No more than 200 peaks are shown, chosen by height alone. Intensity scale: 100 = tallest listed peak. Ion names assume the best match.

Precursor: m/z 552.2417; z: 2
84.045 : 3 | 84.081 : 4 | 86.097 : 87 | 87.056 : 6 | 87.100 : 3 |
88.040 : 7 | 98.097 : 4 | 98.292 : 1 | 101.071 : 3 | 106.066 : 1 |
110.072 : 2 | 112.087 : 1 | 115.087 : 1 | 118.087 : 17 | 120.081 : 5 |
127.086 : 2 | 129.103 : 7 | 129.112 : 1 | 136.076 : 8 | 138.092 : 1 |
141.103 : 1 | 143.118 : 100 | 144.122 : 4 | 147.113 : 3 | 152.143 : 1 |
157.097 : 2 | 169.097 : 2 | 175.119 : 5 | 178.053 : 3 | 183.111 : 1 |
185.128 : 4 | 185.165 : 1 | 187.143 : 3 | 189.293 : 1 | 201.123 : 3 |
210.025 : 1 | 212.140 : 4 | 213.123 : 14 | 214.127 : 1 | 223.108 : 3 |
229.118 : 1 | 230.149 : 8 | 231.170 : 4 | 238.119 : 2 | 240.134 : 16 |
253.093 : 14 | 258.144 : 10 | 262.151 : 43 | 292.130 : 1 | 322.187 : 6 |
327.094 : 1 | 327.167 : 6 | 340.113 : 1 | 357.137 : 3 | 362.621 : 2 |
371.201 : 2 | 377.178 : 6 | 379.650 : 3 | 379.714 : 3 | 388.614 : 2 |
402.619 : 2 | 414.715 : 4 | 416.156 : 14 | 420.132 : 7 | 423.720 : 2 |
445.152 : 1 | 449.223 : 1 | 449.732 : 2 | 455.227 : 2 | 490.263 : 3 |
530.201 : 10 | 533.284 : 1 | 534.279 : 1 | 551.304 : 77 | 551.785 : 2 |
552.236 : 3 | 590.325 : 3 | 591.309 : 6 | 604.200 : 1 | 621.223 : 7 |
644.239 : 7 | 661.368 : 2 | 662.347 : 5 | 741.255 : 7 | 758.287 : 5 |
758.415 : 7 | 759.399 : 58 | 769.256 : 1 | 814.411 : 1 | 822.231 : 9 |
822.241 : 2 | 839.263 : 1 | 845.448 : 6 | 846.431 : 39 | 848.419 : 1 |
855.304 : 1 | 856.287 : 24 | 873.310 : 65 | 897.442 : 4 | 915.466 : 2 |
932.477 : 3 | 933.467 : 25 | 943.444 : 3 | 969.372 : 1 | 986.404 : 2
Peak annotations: 86.097 imm L/I; 87.056 imm N; 87.100 imm L/I 13C; 88.040 a1; 110.072 imm H; 118.087 y1; 136.076 imm Y; 231.170 y2; 253.093 b2; 379.650 b6(2+); 416.156 b3; 530.201 b4; 644.239 b5; 741.255 b6-NH3; 758.287 b6; 855.304 b7-H2O; 856.287 b7-NH3; 873.310 b7; 969.372 b8-NH3; 986.404 b8
Peptide: DHYNNNDIV
Match confidence: almost certain, 99%
Mods: none | Chemical formula: C46H66N14O18 | Theoretical neutral mass: 1102.4680 Da | Precursor error: +0.8 ppm | Intensity explained: 33% | Backbone bonds with an ion: 7 of 8 | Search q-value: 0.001 | Taxon: Flavobacterium johnsoniae | Observed mass: 1102.469 Da | Termini: one end was not made by the enzyme

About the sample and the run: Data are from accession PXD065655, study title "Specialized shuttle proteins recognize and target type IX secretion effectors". Sample from Flavobacterium johnsoniae. Conditions of this sample: strain: CJ1827 (streptomycin-resistant derivative of ATCC 17061); material: cell lysate; medium: Casitone Yeast Extract (CYE); extract: anti-GFP co-immunoprecipitation after DSSO cross-linking. The digesting enzyme was trypsin. Note that the instrument was Q Exactive Plus. These are deconvoluted peaks, so an ion of higher charge, the precursor included, can appear at its 1+ m/z.